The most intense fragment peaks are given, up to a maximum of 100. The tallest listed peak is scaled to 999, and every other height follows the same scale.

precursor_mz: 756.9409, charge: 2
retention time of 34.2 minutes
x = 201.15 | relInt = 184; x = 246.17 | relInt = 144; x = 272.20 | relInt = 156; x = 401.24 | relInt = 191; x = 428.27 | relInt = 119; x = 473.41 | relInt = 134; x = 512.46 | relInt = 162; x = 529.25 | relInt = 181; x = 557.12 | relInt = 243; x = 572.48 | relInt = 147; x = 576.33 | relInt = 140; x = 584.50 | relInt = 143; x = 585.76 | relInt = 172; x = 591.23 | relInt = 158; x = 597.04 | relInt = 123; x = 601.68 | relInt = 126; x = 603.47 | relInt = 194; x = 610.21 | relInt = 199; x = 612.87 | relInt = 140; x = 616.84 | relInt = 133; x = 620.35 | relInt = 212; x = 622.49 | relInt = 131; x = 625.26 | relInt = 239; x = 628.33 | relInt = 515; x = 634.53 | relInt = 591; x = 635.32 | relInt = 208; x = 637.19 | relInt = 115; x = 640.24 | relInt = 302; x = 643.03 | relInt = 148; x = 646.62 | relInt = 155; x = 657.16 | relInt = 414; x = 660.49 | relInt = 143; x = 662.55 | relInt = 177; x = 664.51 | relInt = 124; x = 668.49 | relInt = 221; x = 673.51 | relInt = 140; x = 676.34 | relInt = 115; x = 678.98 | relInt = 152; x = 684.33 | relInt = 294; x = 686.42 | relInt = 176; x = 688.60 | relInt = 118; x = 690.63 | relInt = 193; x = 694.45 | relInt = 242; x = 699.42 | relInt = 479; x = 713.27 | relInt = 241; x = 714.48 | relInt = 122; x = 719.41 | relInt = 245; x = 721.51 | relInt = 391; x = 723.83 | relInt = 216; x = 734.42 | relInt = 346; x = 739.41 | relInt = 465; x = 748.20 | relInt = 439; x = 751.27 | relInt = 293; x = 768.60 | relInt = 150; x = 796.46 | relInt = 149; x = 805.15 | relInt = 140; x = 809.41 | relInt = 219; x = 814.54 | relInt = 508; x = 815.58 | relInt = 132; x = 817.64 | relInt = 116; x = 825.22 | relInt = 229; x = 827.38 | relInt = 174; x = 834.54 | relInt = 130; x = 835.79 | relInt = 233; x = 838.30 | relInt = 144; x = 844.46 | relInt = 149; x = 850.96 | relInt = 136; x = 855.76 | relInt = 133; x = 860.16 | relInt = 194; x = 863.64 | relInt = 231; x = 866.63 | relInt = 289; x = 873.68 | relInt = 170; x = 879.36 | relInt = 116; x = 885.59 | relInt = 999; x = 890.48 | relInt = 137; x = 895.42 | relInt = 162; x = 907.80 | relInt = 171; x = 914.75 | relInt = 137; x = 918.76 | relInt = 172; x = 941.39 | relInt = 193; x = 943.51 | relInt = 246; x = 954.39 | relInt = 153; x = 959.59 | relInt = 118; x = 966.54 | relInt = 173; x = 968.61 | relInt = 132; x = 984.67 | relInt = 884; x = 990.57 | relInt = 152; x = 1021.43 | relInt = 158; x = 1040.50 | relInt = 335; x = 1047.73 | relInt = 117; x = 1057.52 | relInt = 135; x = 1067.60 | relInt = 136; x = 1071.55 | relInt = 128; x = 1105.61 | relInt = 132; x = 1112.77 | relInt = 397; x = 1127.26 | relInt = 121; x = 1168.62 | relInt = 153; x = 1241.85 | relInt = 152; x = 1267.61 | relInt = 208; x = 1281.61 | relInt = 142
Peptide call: AEAEKVAGANVKVVK
How sure: very strong, 99%
Chemical formula: C66H117N19O21
Calculated monoisotopic mass: 1511.8671 Da
Protein: ATP synthase subunit epsilon, mitochondrial (ATP5F1E, A0A6J0UIW2)
Position in protein: 33-47
Neutral mass: 1511.867 Da
Order not shown by the fragments: G8-A9, V14-K15
Fragment matches: b2 201.15; y2 246.17; b3 272.20; b4 401.24; y4 473.41; b5 529.25; y11^2 557.12; y5 572.48; b6 628.33; b13^2 634.53; y13^2 657.16; y6-18 668.49; y6 686.42; b7 699.42; y14^2 721.51; b8-17 739.41; parent-18^2 748.20; b9-18 809.41; y8 814.54; y8 13C 815.58; b9 827.38; y9 885.59; y10 984.67; b11 1040.50; y11 1112.77; b12 1168.62; y12 1241.85

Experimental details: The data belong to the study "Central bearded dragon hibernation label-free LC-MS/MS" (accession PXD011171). The sample was taken from Pogona vitticeps. Digestion enzyme: trypsin. Which instrument? Orbitrap Fusion Lumos. Fragment masses are of low resolution, good to about 0.5 m/z.